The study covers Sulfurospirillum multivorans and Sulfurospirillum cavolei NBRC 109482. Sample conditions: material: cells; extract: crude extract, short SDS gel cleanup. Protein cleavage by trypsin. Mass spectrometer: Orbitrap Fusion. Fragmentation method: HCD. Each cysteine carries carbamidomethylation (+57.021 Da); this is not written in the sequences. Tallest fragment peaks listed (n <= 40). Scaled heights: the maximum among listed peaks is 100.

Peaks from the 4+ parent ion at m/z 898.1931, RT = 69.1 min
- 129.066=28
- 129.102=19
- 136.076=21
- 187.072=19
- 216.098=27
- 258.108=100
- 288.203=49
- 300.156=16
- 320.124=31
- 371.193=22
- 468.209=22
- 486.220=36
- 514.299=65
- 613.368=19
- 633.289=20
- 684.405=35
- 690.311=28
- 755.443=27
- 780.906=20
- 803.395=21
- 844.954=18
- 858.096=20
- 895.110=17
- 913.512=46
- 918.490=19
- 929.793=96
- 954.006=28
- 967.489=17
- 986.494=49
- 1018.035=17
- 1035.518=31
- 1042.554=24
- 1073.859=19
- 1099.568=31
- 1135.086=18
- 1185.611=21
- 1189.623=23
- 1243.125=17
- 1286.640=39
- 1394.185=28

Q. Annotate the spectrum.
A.
129.066  b2
136.076  imm. Y
187.072  int(GE)
216.098  int(SQ)
258.108  b3
288.203  y2
300.156  int(GEL)
320.124  int(DFG)
371.193  b4
468.209  b5-18
486.220  b5
514.299  y4
613.368  y5
633.289  b6
684.405  y6
690.311  b7
755.443  y7
780.906  y15^2+
803.395  b8
844.954  y16^2+
858.096  y24^3+
913.512  y9
918.490  y17^2+
929.793  y26^3+
954.006  y18^2+
967.489  y27^3+
986.494  y28^3+
1018.035  y19^2+
1035.518  y29^3+
1042.554  y10
1073.859  y30^3+
1099.568  y20^2+
1135.086  y21^2+
1185.611  y22^2+
1189.623  y11
1243.125  y23^2+
1286.640  y24^2+
1394.185  y26^2+

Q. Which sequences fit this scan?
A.
- AGELDFGISQSDTAYQAFKGEGKFEGTAAVPELR - 0.99

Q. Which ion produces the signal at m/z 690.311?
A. Ion: b7. m/z: 690.311. Corresponds to the first 7 residues (AGELDFG), charge 1+.

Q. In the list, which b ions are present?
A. b2, b3, b4, b5, b6, b7 and b8.

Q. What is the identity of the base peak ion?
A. m/z 258.108 is b3: the first 3 residues (AGE), charge 1+.